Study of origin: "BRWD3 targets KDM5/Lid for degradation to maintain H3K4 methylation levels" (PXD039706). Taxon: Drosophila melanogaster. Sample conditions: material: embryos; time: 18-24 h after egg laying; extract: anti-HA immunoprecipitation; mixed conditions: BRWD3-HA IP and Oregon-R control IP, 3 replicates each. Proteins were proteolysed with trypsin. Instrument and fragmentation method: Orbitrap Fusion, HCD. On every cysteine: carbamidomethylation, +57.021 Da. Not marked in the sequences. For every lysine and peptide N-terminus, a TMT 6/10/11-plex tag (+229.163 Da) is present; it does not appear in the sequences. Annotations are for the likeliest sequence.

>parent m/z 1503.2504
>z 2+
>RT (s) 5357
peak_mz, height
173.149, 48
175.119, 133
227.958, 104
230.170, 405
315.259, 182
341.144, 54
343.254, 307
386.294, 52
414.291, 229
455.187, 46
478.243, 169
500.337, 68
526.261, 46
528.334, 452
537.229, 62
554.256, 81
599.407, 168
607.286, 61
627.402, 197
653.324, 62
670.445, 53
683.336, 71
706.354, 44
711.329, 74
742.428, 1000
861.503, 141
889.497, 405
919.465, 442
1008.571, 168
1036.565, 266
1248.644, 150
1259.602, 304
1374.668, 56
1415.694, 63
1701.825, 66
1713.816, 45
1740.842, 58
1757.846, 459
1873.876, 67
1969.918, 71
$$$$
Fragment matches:
| m/z | ion |
|---|---|
| 175.119 | y1 |
| 478.243 | y4 |
| 607.286 | y5 |
| 706.354 | y6 |
| 919.465 | y8 |
| 1259.602 | y12 |
| 1415.694 | y14 |
| 1757.846 | y18 |
| 1969.918 | y20 |
| 343.254 | b1 |
| 414.291 | b2 |
| 528.334 | b3 |
| 627.402 | b4 |
| 742.428 | b5 |
| 889.497 | b6 |
| 1036.565 | b7 |
| 1248.644 | b9 |
| 315.259 | a1 |
| 386.294 | a2 |
| 500.337 | a3 |
| 599.407 | a4 |
| 861.503 | a6 |
| 1008.571 | a7 |
| 341.144 | int(PGAD) |
| 455.187 | int(PGADN) |
| 554.256 | int(PGADNV) |
| 230.170 | intact tag |
Suggested sequence: LANVDFFPN(deam)GPSTGVPGADNVVEATMR
Match probability: 99%
Mods: deamidation on N9; Calculated mass: 3004.4803 Da; Error: +2.0 ppm; Backbone bonds with an ion: 15 of 26